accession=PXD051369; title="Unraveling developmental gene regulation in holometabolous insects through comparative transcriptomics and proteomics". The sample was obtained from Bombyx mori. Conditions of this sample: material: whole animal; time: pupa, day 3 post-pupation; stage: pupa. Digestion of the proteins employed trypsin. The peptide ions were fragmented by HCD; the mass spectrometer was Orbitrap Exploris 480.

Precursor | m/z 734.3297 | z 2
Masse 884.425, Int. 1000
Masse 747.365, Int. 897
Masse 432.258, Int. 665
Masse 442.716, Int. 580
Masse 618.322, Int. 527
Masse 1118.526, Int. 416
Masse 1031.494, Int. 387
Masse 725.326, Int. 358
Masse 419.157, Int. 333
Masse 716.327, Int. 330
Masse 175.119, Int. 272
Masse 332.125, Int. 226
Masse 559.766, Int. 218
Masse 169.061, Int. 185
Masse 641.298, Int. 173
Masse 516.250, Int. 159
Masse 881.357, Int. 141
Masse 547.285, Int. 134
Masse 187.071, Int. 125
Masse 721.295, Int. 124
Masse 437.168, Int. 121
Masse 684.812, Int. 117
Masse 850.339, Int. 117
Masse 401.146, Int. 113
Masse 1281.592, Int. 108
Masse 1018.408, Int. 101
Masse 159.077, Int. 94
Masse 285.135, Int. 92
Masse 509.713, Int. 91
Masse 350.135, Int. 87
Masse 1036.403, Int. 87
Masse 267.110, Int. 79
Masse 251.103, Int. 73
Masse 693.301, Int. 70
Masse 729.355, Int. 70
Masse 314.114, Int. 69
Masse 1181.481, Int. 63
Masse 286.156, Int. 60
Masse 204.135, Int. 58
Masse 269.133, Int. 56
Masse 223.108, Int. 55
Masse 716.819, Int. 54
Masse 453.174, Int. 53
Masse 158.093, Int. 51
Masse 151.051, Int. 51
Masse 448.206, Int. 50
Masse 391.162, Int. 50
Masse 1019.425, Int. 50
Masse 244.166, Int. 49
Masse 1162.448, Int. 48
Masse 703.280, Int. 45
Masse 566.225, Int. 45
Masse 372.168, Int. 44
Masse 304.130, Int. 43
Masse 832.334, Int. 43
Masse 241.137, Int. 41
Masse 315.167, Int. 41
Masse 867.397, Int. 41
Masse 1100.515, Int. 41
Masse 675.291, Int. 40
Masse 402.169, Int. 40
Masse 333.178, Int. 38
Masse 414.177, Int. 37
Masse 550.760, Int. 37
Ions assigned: 175.119 = y1 +R, 432.258 = y4 +GSI, 547.285 = y5 +D, 618.322 = y6 +A, 747.365 = y7 +E, 884.425 = y8 +H, 442.716 = y8^2, 1031.494 = y9 +F, 516.250 = y9^2, 1118.526 = y10 +S, 559.766 = y10^2, 1281.592 = y11 +Y, 641.298 = y11^2, 684.812 = y12^2 +S, 187.071 = b2 +(ac)-GS, 350.135 = b3 +Y, 437.168 = b4 +S, 721.295 = b6 +FH, 850.339 = b7 +E, 1036.403 = b9 +AD, 158.093 = y1-17, 729.355 = y7-18, 867.397 = y8-17, 1100.515 = y10-18, 550.760 = y10-18^2, 169.061 = b2-18, 332.125 = b3-18, 419.157 = b4-18, 566.225 = b5-18, 703.280 = b6-18, 832.334 = b7-18, 1162.448 = b11-18, 159.077 = a2, 693.301 = a6, 725.326 = prec-18^2, 223.108 = int. SY-28, 251.103 = int. SY, 267.110 = int. HE, 285.135 = int. FH, 372.168 = int. SFH, 414.177 = int. FHE, 453.174 = int. HEAD
ID: (ac)-GSYSFHEADGSIR (0.90)
Mods: acetylation on the N-terminus; Elemental formula: C63H90N18O23; Error: +1.5 ppm; Matched intensity: 84%; Bond coverage: 10 of 12; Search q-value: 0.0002; Observed mass: 1466.645 Da; Order not shown by the fragments: G10-I12